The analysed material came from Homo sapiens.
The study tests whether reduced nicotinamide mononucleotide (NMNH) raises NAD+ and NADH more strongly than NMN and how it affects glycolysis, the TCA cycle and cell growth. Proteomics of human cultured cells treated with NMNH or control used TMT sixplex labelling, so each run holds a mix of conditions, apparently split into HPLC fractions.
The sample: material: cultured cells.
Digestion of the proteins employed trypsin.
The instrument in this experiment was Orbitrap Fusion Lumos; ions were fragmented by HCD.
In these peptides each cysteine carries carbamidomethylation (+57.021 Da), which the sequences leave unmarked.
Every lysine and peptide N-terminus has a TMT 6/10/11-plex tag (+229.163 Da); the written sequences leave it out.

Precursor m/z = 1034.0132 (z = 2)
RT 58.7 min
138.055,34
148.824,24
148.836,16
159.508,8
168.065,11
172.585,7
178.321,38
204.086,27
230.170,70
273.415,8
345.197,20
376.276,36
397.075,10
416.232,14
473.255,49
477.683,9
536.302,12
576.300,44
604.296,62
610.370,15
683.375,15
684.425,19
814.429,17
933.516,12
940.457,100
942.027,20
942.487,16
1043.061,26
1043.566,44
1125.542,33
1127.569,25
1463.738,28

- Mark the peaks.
  y1 +K 376.276
y2 +C 536.302
y3 +F 683.375
y5 +PC 940.457
y7 +GQ 1125.542
y10 +PIQ 1463.738
b1 +D 345.197
b2 +A 416.232
b3 +G 473.255
b4 +M 604.296
b6 +PI 814.429
b7 +Q 942.487
b9 +GQ 1127.569
a4 576.300
tag ion 230.170

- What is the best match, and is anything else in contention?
  1. DAGMPIQGQPCFCK - very strong

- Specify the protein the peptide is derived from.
  Protein argonaute-4 (AGO4, Q9HCK5), residues 472 to 485; number of other genes with the same peptide: 3.

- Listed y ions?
  y1, y2, y3, y5, y7 and y10.